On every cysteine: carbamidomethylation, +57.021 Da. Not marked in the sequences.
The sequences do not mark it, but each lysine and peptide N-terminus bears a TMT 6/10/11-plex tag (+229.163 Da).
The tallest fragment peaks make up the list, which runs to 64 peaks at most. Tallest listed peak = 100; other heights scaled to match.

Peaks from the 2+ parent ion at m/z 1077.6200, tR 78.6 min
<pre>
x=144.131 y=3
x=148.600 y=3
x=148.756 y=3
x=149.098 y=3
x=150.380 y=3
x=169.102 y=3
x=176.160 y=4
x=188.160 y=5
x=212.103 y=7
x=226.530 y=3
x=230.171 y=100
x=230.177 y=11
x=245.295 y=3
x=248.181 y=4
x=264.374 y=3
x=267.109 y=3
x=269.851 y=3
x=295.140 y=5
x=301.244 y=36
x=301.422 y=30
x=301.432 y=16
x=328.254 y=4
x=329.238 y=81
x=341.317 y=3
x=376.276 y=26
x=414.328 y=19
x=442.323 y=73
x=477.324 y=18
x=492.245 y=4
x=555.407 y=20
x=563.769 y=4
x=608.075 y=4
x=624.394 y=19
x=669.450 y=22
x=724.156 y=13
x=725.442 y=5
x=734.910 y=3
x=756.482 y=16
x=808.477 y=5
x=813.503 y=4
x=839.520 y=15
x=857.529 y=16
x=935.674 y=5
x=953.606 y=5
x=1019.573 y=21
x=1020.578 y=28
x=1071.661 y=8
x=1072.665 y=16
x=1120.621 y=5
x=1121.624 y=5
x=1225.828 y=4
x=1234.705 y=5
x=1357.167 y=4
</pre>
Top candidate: VIINSTITPNM[Oxidation]TFTK
Confidence: 99%
PTMs: oxidation on M11 | Formula: C91[13C]8H166N20[15N]2O28S | Mass error: +3.8 ppm | Explained intensity: 71% | From protein: Homer protein homolog 2 (Homer2, Q9QWW1) | Organism: Mus musculus
Peak identities:
* 230.17 = whole tag
* 329.24 = b1
* 442.32 = b2
* 301.24 = a1
* 376.28 = y1
* 669.45 = b4
* 1019.57 = y7-CH4SO
* 555.41 = b3
* 414.33 = a2
* 624.39 = y3
* 477.32 = y2
* 756.48 = b5
* 857.53 = b6
* 839.52 = b6-H2O
* 1071.66 = b8
* 212.10 = internal-PN
* 725.44 = y4
* 1121.62 = y8-CH4SO isotope
* 808.48 = y5-CH4SO
* 1120.62 = y8-CH4SO

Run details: The biological material was derived from Mus musculus. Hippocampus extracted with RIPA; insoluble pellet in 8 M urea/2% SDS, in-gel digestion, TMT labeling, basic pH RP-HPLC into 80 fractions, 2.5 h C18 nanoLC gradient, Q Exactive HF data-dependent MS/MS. The sample: run type: fraction series; material: hippocampus; time: 12 months of age; extract: RIPA-insoluble fraction (8 M urea, 2% SDS); tmt mix: wild type and N40K transgenic; fraction: 34. Protease for the digest: trypsin. Instrument: Q Exactive HF, HCD.